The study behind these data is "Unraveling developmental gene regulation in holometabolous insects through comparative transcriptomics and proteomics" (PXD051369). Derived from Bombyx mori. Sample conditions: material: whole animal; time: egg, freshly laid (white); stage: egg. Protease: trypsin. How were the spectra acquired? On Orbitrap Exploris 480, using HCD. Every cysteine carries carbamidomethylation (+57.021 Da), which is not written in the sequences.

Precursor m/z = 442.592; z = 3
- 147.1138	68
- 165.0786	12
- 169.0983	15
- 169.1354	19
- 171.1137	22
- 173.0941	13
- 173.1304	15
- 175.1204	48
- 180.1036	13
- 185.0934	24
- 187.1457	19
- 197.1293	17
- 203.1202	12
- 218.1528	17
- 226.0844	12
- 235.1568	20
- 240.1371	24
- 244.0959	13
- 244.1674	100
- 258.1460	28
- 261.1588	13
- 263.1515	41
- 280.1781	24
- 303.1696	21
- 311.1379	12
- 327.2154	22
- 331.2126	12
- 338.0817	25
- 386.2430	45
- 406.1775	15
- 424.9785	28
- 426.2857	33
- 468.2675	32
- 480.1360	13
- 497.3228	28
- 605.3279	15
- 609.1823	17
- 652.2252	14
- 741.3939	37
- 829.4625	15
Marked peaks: y1 = 147.11 | y2 = 218.15 | y4 = 386.24 | b3 = 327.22 | b4 = 426.29 | b5 = 497.32 | b7 = 741.39 | internal PAA = 240.14
Call: RVAVAEDAKPAAK
Confidence in the match: secure
Modified residues: none | Matched intensity: 28% | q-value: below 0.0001 | Order not shown by the fragments: R1-A3, E6-D7, A8-K9, P10-A11